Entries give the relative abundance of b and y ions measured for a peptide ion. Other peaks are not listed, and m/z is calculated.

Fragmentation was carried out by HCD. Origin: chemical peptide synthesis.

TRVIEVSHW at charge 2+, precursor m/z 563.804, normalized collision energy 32
205.10, 16 = y1;
258.16, 4 = b2;
300.18, 1 = b5 2+;
342.16, 30 = y2;
393.23, 2 = b7 2+;
429.19, 9 = y3;
461.76, 28 = b8 2+;
470.31, 5 = b4;
528.26, 4 = y4;
599.35, 35 = b5;
657.30, 3 = y5;
698.42, 29 = b6;
770.38, 2 = y6;
785.45, 100 = b7;
869.45, 4 = y7;
922.51, 24 = b8

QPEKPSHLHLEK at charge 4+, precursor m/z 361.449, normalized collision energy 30
147.11, 100 = y1;
226.12, 2 = b2;
259.49, 5 = y6 3+;
263.65, 45 = y4 2+;
276.16, 55 = y2;
320.85, 54 = y8 3+;
363.55, 4 = y9 3+;
388.72, 59 = y6 2+;
389.24, 88 = y3;
432.24, 77 = y7 2+;
432.89, 12 = b11 3+;
438.91, 9 = y11 3+;
480.77, 95 = y8 2+;
526.30, 79 = y4;
639.38, 59 = y5;
776.44, 20 = y6;
863.47, 25 = y7;
960.53, 11 = y8

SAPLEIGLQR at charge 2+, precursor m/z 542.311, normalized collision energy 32
159.08, 8 = b2;
175.12, 5 = y1;
256.13, 5 = b3;
303.18, 3 = y2;
369.21, 1 = b4;
416.26, 4 = y3;
463.28, 100 = y8 2+;
473.28, 37 = y4;
498.26, 1 = b5;
498.80, 2 = y9 2+;
586.37, 31 = y5;
715.41, 54 = y6;
828.49, 23 = y7;
925.55, 16 = y8

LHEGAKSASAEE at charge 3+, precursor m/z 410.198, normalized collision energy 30
148.06, 100 = y1;
251.15, 63 = b2;
277.10, 1 = y2;
318.68, 2 = b6 2+;
362.19, 4 = b7 2+;
380.19, 23 = b3;
397.71, 9 = b8 2+;
437.21, 7 = b4;
441.23, 5 = b9 2+;
476.75, 8 = b10 2+;
508.25, 21 = b5;
541.27, 3 = b11 2+;
636.35, 6 = b6;
723.38, 4 = b7;
794.42, 4 = b8;
881.45, 1 = b9;
952.48, 2 = b10

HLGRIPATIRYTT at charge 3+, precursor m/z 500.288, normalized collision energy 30
120.07, 24 = y1;
221.11, 3 = y2;
251.15, 3 = b2;
289.18, 44 = b5 2+;
337.71, 17 = b6 2+;
373.23, 33 = b7 2+;
423.75, 8 = b8 2+;
461.75, 51 = y8 2+;
540.28, 21 = y4;
558.34, 10 = b10 2+;
577.36, 100 = b5;
639.88, 6 = b11 2+;
653.36, 31 = y5;
681.40, 6 = y12 2+;
690.40, 15 = b12 2+;
745.45, 7 = b7;
754.41, 72 = y6;
825.45, 51 = y7;
922.50, 23 = y8

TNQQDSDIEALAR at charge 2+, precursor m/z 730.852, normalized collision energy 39
175.12, 79 = y1;
216.10, 53 = b2;
246.16, 34 = y2;
344.16, 18 = b3;
359.24, 24 = y3;
430.28, 82 = y4;
472.22, 2 = b4;
559.32, 62 = y5;
587.24, 1 = b5;
672.40, 100 = y6;
787.43, 33 = y7;
874.46, 82 = y8;
989.49, 87 = y9;
1117.55, 36 = y10;
1245.61, 8 = y11

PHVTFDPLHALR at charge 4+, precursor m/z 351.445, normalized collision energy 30
175.12, 18 = y1;
218.12, 8 = b4 2+;
235.12, 100 = b2;
236.15, 5 = y6 3+;
248.65, 58 = y4 2+;
288.20, 10 = y2;
305.20, 14 = y5 2+;
334.19, 19 = b3;
349.17, 1 = b6 2+;
353.72, 57 = y6 2+;
359.24, 42 = y3;
411.24, 14 = y7 2+;
435.24, 21 = b4;
484.77, 2 = y8 2+;
496.30, 83 = y4;
582.30, 3 = b5;
609.38, 25 = y5;
697.33, 2 = b6;
706.44, 15 = y6;
821.46, 1 = y7

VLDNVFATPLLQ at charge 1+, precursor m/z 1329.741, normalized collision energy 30
147.08, 7 = y1;
213.16, 4 = b2;
260.16, 39 = y2;
328.19, 4 = b3;
373.24, 3 = y3;
442.23, 34 = b4;
470.30, 100 = y4;
541.30, 29 = b5;
571.34, 24 = y5;
688.37, 8 = b6;
759.40, 6 = b7;
860.45, 12 = b8;
1070.59, 3 = b10

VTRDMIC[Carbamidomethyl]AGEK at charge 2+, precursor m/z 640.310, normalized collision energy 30
147.11, 83 = y1;
201.12, 6 = b2;
276.16, 31 = y2;
333.18, 49 = y3;
404.21, 25 = y4;
564.24, 44 = y5;
590.78, 10 = y10 2+;
677.33, 9 = y6;
716.38, 49 = b6;
808.37, 11 = y7;
876.41, 30 = b7;
923.40, 11 = y8;
947.44, 42 = b8;
1004.47, 75 = b9;
1133.51, 100 = b10

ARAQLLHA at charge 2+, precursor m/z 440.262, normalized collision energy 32
214.12, 2 = b4 2+;
227.11, 50 = y2;
228.15, 3 = b2;
270.67, 2 = b5 2+;
299.18, 1 = b3;
340.20, 3 = y3;
395.74, 11 = b7 2+;
404.74, 7 = y7 2+;
427.24, 16 = b4;
540.33, 48 = b5;
652.38, 3 = y6;
653.41, 100 = b6

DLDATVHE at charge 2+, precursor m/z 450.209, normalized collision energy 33
148.06, 11 = y1;
229.12, 23 = b2;
285.12, 100 = y2;
344.15, 7 = b3;
384.19, 13 = y3;
485.24, 11 = y4;
556.27, 18 = y5;
671.30, 45 = y6

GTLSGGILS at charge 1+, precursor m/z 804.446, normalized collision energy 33
159.08, 14 = b2;
219.13, 62 = y2;
272.16, 28 = b3;
359.19, 41 = b4;
416.21, 21 = b5;
473.24, 100 = b6;
533.29, 21 = y6;
586.32, 90 = b7;
699.40, 17 = b8